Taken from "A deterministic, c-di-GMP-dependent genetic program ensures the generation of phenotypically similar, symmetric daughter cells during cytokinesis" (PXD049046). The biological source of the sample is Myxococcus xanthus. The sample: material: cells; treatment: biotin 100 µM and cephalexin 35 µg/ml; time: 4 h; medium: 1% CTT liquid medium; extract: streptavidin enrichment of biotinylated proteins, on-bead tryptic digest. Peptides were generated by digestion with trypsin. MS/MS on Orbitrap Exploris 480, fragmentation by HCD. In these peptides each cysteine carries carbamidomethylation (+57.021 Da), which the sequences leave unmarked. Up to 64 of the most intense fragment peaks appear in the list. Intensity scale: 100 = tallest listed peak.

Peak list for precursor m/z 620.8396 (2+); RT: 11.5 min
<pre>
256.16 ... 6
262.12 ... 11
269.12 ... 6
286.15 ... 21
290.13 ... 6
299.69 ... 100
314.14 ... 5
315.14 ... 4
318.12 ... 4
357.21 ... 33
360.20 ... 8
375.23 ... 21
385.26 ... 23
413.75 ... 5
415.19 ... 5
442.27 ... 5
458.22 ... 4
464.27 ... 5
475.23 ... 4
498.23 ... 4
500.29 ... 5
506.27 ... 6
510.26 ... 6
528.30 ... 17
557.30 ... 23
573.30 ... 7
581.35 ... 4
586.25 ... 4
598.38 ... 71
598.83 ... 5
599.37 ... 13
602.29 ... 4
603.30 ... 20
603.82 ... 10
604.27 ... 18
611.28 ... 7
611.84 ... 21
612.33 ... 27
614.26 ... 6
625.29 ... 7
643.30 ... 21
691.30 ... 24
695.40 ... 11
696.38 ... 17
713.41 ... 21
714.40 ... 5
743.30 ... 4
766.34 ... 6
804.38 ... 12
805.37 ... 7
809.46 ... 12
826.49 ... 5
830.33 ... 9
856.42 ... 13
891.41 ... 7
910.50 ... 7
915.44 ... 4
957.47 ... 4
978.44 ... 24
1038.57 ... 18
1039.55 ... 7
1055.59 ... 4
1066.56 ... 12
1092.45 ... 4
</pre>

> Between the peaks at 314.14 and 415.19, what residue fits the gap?
Taking the difference yields 101.05, in agreement with threonine (T), residue mass 101.05.

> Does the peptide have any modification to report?
Yes. Present: deamidation on N7.

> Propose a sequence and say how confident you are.
  GQGATLN[Deamidated]GRPLR - very high

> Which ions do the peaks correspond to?
385.26 y3 +PLR
598.38 y5 +GR
713.41 y6 +N[Deamidated]
357.21 y6++
826.49 y7 +L
413.75 y7++
464.27 y8++ +T
1055.59 y10 +GA
528.30 y10++
314.14 b4
415.19 b5 +T
643.30 b7 +LN[Deamidated]
856.42 b9 +GR
1066.56 b11 +PL
581.35 y5-NH3
696.38 y6-NH3
809.46 y7-NH3
910.50 y8-NH3
1038.57 y10-NH3
510.26 b6-H2O
625.29 b7-H2O
286.15 a4
611.84 prec-H2O++
612.33 prec-NH3++

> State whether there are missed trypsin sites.
No, none.